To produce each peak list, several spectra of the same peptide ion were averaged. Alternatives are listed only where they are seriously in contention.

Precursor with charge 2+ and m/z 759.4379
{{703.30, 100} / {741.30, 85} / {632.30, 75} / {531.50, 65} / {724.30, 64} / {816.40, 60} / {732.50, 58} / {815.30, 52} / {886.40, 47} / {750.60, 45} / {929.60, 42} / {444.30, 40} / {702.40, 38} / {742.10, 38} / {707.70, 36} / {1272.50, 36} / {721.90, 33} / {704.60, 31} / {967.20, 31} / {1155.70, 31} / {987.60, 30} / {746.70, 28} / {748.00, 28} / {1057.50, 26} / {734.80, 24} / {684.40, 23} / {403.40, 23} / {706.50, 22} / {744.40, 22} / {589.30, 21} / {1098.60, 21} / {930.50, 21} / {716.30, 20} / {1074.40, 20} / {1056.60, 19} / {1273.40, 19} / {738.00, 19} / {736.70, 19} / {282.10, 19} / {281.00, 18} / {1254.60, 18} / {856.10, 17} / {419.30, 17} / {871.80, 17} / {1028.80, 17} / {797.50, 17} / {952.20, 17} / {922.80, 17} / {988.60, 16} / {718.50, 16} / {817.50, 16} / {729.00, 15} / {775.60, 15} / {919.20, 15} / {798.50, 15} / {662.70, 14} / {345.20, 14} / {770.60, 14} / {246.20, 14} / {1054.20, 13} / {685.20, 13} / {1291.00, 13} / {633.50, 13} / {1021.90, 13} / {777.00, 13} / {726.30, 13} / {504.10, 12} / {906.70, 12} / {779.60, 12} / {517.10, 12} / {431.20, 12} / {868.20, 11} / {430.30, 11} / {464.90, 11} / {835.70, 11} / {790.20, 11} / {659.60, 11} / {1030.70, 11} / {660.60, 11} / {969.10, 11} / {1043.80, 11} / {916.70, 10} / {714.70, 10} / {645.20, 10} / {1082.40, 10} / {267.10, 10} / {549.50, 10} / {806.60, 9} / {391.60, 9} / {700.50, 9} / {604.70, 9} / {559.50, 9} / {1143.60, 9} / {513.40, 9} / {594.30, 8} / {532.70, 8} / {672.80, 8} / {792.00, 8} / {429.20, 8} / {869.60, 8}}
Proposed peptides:
  AGVFDVLIATSVVAR [high, 99%]
PTMs: none | Elemental formula: C69H116N18O20 | Theoretical neutral mass: 1516.8613 Da | Explained intensity: 41% | Source protein: Pre-mRNA-processing ATP-dependent RNA helicase prp11 (prp11, Q9P7C7)
Fragment matches:
246.20 → y2
345.20 → y3
444.30 → y4
531.50 → y5
632.30 → y6
703.30 → y7
816.40 → y8
929.60 → y9
1143.60 → y11
724.30 → y14++
589.30 → b6
702.40 → b7
815.30 → b8
886.40 → b9
987.60 → b10
1074.40 → b11
1272.50 → b13
684.40 → b7-H2O
1056.60 → b11-H2O
1254.60 → b13-H2O
750.60 → prec-H2O++
817.50 → y8 13C
930.50 → y9 13C
988.60 → b10 13C
1273.40 → b13 13C

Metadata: Organism of origin: Schizosaccharomyces pombe. Fragmentation type: CID. Expect fragment mass errors of up to 0.5 m/z.